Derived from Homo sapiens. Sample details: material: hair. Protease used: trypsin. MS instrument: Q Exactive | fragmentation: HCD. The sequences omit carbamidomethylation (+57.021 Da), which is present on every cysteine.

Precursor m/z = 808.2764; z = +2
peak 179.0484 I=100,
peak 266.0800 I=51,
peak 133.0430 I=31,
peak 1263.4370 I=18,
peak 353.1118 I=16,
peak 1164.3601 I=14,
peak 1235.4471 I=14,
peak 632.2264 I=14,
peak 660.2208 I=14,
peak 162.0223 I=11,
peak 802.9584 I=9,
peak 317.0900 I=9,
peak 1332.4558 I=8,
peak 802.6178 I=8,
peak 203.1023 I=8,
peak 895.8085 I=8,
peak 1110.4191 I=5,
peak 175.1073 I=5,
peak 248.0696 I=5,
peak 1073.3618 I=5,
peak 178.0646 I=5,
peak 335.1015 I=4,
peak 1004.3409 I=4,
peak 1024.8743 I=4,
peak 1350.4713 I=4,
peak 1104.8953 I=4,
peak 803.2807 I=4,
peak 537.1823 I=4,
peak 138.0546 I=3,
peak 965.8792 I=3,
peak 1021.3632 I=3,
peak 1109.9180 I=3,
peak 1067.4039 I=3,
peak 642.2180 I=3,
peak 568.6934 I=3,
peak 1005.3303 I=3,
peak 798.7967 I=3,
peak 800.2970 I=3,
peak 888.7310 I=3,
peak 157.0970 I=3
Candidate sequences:
* TTCCHPSCCVSSC [99%]
Mods: only the fixed ones | Mass error: +1.8 ppm | Matched intensity: 74% | Bond coverage: 7 of 12 | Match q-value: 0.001 | Observed mass: 1614.538 Da | Termini: one end was not made by the enzyme | Residues whose order the peaks leave open: C3-H5, P6-C8
Identified fragments:
| m/z | ion |
|---|---|
| 133.0430 | imm C(cam) |
| 175.1073 | a2 |
| 179.0484 | y1 |
| 203.1023 | b2 |
| 248.0696 | y2-H2O |
| 266.0800 | y2 |
| 335.1015 | y3-H2O |
| 353.1118 | y3 |
| 632.2264 | b10 2+ |
| 642.2180 | b5-H2O |
| 660.2208 | b5 |
| 1004.3409 | b8 |
| 1164.3601 | b9 |
| 1235.4471 | a10 |
| 1263.4370 | b10 |
| 1332.4558 | b11-H2O |
| 1350.4713 | b11 |